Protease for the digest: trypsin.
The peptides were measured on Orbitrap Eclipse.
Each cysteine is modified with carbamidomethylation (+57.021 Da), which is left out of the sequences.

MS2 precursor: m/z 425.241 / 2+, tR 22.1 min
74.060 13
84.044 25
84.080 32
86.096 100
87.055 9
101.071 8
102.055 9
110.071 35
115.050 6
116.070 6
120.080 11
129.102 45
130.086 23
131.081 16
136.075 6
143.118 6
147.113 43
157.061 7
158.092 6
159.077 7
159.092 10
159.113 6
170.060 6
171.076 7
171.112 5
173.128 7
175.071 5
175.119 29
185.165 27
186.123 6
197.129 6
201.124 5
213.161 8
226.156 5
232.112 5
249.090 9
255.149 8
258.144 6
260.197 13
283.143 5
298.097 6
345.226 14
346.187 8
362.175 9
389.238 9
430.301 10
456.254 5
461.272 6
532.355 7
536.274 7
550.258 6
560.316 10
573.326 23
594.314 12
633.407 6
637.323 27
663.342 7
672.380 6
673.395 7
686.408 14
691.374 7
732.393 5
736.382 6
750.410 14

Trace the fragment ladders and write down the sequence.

Converting the precursor at m/z 425.241 (2+) to neutral mass gives 848.467 Da.

The y-ion series, read from the C-terminus, with a start of 19.018 (water plus a proton):
y1 147.113: +128.095 = K
y3 389.238: +242.125 = possibly E + L/I, or K + N (order not shown)
y4 536.274: +147.036 = M(+15.99)
y5 637.323: +101.049 = T
y6 750.410: +113.087 = L/I
Difference between MH+ and the last y ion: 99.06 = V

Together the steps give VLTM[+15.9949][242.125 Da]K, with each open stretch written as its mass. I and L are not distinguished.

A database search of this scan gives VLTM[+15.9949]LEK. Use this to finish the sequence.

242.125 = LE (calculated 242.127)
The peptide's calculated mass is 848.468 Da.

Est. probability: 99%
Assignments:
86.096 → immonium L/I
129.102 → y(1)-H2O
147.113 → y(1)
84.080 → immonium K-NH3
185.165 → a(2)
637.323 → y(5)
84.044 → immonium E-H2O
573.326 → y(5)-CH4SO
130.086 → y(1)-NH3
686.408 → y(6)-CH4SO
750.410 → y(6)
74.060 → immonium T
102.055 → immonium E
362.175 → int(LTM[+15.9949])
389.238 → y(3)
213.161 → b(2)
536.274 → y(4)
258.144 → y(2)-H2O
732.393 → y(6)-H2O